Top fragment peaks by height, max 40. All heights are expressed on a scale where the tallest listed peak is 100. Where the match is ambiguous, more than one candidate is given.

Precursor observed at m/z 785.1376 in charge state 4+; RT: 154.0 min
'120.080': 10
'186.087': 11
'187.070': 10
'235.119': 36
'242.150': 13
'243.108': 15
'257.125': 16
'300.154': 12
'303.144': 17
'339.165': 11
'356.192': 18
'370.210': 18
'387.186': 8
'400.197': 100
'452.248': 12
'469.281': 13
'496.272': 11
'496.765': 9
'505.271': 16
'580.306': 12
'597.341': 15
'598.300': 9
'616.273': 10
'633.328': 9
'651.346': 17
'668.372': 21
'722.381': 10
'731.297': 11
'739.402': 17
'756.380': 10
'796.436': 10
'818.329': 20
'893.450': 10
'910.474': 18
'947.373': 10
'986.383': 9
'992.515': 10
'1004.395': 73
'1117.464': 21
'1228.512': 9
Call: QNLLQAAGNVGQASGELLQQIGESDTDPHF (confidence 99%)
PTMs: none
Chemical formula: C133H209N39O49
Error: +4.8 ppm
Backbone bonds with an ion: 15 of 29
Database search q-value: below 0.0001
Protein match: Talin-1 (TLN1, Q9Y490)
Precursor neutral mass: 3136.521 Da
Order not fixed by the main ion series: Q1-N2, V10-I21, T26-D27, H29-F30
What each peak is:
imm. F: 120.080
int. GQ: 186.087
int. GE: 187.070
int. PH: 235.119
int. LQ: 242.150
b(2): 243.108
int. QQ: 257.125
int. GEL: 300.154
y(2): 303.144
b(3)-NH3: 339.165
b(3): 356.192
int. LQQ: 370.210
int. SGEL: 387.186
y(3): 400.197
b(4)-NH3: 452.248
b(4): 469.281
b(5)-NH3: 580.306
b(5): 597.341
y(5): 616.273
b(6)-NH3: 651.346
b(6): 668.372
b(7)-NH3: 722.381
y(6): 731.297
b(7): 739.402
b(8): 796.436
y(7): 818.329
b(9)-NH3: 893.450
b(9): 910.474
y(8): 947.373
y(9)-H2O: 986.383
b(10)-NH3: 992.515
y(9): 1004.395
y(11)-NH3: 1228.512

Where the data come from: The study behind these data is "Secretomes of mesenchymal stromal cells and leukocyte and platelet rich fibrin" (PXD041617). The sample material stems from Homo sapiens. Sample details: material: L-PRF conditioned medium; extract: conditioned medium, 3 kDa ultrafiltration. The digest was prepared with trypsin. Instrument: LTQ Orbitrap Elite (fragmentation by HCD).